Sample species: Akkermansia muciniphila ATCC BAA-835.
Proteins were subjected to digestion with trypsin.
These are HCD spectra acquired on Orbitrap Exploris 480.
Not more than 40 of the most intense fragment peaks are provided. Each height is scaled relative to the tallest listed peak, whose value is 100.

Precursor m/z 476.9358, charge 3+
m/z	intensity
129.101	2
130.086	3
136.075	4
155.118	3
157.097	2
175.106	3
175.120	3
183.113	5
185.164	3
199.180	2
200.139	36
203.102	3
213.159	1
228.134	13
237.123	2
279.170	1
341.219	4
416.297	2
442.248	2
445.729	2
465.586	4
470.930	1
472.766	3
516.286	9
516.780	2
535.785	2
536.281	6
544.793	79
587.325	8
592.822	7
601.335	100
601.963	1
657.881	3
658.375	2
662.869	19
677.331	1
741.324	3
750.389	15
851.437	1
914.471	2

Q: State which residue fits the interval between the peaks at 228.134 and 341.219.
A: Gap: 113.085 | Match: leucine or isoleucine (L/I) | Residue mass: 113.084

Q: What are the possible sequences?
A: NLIGSGGREEKIR (prob. 99%)

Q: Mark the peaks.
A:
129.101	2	?
130.086	3	?
136.075	4	?
155.118	3	?
157.097	2	?
175.106	3	?
175.120	3	y1+
183.113	5	?
185.164	3	?
199.180	2	?
200.139	36	a2+
203.102	3	?
213.159	1	?
228.134	13	b2+
237.123	2	?
279.170	1	?
341.219	4	b3+
416.297	2	y3+
442.248	2	?
445.729	2	?
465.586	4	?
470.930	1	p-H2O+++
472.766	3	y8++
516.286	9	y9++
516.780	2	?
535.785	2	y10-H2O++
536.281	6	y10-NH3++
544.793	79	y10++
587.325	8	?
592.822	7	y11-NH3++
601.335	100	y11++
601.963	1	?
657.881	3	y12++
658.375	2	?
662.869	19	?
677.331	1	?
741.324	3	?
750.389	15	?
851.437	1	?
914.471	2	?

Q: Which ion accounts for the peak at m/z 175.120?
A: The peak at m/z 175.120 is assigned to y1+, which represents the last residue (R), charge 1+.

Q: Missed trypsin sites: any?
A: 2; cleavage was missed after R8 and K11.